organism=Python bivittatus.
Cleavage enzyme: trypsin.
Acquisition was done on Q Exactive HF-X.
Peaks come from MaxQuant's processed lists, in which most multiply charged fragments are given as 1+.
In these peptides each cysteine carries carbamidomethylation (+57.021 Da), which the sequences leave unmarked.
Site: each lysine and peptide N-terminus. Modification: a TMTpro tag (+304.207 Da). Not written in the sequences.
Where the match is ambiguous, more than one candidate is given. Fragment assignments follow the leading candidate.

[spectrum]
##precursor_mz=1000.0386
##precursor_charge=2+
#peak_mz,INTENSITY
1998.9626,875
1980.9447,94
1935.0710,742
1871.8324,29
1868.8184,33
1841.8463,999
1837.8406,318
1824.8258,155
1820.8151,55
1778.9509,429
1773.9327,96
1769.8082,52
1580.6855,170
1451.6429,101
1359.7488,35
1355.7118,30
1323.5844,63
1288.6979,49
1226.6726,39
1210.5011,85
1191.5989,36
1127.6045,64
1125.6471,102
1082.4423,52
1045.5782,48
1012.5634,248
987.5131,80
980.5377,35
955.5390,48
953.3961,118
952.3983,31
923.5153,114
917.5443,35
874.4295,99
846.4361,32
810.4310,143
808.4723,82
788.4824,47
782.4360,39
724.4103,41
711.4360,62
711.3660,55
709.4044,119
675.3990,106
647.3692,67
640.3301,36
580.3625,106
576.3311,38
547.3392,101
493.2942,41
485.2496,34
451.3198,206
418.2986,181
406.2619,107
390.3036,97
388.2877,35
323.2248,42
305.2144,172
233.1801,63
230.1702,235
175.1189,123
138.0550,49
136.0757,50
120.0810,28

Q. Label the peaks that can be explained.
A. 451.3198 is y1 +K | 580.3625 is y2 +E | 709.4044 is y3 +E | 808.4723 is y4 +V | 955.5390 is y5 +F | 1012.5634 is y6 +G | 1125.6471 is y7 +I | 1359.7488 is y9 +AY | 406.2619 is b1 +T | 493.2942 is b2 +S | 640.3301 is b3 +M[Oxidation] | 711.3660 is b4 +A | 874.4295 is b5 +Y | 987.5131 is b6 +I | 1191.5989 is b8 +GF | 576.3311 is b3-64 | 647.3692 is b4-64 | 810.4310 is b5-64 | 923.5153 is b6-64 | 980.5377 is b7-64 | 1127.6045 is b8-64 | 1226.6726 is b9-64 | 1355.7118 is b10-64 | 846.4361 is a5 | 120.0810 is Imm-F | 136.0757 is Imm-Y | 305.2144 is cleaved tag

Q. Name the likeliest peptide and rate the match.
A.
#1 TSM[Oxidation]AYIGFVEEK (confidence 99%)

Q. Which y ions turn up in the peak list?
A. y1, y2, y3, y4, y5, y6, y7 and y9.

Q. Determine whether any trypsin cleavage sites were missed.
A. None present.

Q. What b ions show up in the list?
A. b1, b2, b3, b4, b5, b6 and b8.

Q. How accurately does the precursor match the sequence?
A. Calculated m/z: 1000.0387; error: -0.1 ppm.